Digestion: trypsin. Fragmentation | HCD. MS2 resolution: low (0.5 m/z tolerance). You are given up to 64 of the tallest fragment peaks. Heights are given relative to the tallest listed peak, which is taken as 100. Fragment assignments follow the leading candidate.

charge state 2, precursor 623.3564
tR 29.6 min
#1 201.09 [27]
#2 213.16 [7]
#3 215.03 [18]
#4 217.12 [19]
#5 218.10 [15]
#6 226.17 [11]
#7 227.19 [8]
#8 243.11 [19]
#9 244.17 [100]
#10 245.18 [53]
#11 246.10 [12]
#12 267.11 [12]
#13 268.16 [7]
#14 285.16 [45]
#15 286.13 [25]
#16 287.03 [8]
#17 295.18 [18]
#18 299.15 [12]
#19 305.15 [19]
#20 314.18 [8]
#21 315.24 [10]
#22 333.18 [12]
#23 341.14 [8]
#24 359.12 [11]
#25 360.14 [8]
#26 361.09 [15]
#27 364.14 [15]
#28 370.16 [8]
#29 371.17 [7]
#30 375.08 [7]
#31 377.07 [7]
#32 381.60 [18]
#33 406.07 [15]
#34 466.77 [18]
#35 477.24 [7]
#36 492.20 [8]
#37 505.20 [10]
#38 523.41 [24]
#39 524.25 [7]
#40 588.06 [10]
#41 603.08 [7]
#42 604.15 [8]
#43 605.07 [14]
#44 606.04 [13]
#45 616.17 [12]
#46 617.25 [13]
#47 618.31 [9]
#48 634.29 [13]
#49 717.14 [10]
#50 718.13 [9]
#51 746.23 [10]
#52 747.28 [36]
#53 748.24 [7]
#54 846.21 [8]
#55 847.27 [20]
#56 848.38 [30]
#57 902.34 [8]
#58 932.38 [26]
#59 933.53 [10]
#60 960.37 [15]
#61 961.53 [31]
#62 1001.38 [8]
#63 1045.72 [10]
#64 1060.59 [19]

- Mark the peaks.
  * 218.10 = y2
* 305.15 = y3
* 505.20 = y5
* 634.29 = y6
* 747.28 = y7
* 932.38 = y9
* 466.77 = y9(2+)
* 1045.72 = y10
* 523.41 = y10(2+)
* 588.06 = y11(2+)
* 201.09 = b2
* 314.18 = b3
* 617.25 = y6-NH3
* 748.24 = y7 M+1
* 933.53 = y9 M+1

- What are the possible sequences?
  AEIGKLESLSAK, probability 0.99

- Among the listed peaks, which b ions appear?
  b2 and b3.

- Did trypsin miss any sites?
  1, on the C-terminal side of K5.